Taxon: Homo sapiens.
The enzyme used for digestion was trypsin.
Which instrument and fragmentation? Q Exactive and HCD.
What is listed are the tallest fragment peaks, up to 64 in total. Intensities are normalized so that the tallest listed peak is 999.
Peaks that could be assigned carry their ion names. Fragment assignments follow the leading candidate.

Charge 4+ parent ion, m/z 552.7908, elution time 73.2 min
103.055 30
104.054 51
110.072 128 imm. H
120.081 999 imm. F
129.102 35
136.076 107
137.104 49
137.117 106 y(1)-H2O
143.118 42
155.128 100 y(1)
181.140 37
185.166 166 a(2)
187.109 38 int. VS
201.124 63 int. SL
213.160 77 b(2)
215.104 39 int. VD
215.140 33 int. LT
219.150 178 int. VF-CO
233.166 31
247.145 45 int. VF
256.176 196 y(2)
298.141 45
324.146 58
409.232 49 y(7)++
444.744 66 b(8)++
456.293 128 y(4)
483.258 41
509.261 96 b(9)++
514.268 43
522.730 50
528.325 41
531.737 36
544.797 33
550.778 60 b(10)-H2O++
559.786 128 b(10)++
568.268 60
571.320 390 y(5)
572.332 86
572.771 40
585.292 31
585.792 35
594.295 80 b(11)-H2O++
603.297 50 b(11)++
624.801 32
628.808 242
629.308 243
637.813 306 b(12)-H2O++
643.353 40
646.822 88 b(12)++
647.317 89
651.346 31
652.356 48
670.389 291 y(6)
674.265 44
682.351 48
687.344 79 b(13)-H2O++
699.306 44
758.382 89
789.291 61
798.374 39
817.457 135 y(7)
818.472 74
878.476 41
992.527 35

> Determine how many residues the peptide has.
Peptide length = 20 residues.

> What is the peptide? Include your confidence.
LVSNHSLHETSSVFVDSLTK(+8), very strong

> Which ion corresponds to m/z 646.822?
The peak at m/z 646.822 is the ion b(12)++, which here means the first 12 residues (LVSNHSLHETSS), charge 2+.

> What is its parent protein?
Filamin-A (FLNA, P21333), residues 2521 to 2540.

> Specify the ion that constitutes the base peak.
m/z 120.081 corresponds to imm. F, i.e. the immonium ion of phenylalanine.